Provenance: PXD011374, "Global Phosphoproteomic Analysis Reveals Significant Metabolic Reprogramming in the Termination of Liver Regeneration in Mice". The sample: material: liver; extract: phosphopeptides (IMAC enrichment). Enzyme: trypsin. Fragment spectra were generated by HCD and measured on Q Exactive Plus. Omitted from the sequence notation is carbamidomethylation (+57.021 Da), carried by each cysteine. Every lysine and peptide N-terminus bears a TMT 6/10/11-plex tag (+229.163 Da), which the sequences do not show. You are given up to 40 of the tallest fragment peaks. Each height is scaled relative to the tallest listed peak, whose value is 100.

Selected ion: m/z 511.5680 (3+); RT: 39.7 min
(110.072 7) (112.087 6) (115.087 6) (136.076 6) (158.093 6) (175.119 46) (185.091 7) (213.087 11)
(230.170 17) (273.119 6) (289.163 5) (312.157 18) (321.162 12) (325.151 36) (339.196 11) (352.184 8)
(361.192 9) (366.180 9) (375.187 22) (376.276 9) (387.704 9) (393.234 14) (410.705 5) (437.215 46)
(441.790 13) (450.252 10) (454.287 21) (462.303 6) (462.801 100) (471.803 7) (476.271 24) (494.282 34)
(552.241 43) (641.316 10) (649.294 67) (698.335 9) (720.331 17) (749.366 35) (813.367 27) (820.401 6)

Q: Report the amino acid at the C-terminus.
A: Arginine, R.

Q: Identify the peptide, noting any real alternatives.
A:
* YTM(+15.99)GDAPDFDR	99%

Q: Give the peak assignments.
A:
649.29	y5
437.22	y3
175.12	y1
552.24	y4
325.15	y5^2+
749.37	b5-CH4SO
494.28	b2
813.37	b5
476.27	b2-H2O
230.17	intact tag
720.33	y6
393.23	b1
213.09	internal PD
641.32	b3
698.34	b4
185.09	internal PD-CO
158.09	y1-NH3
112.09	imm. R-NH3
820.40	b6-CH4SO
273.12	y2-NH3
136.08	imm. Y

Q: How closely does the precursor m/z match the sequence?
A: Error in ppm: +0.4 (calculated m/z 511.5678).

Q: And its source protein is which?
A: Glutathione S-transferase Mu 1 (Gstm1, P10649), residues 33 to 43 (not unique: other genes encoding it, 1).

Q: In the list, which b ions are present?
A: b1, b2, b3, b4 and b5.

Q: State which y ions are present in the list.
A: y1, y3, y4, y5 and y6.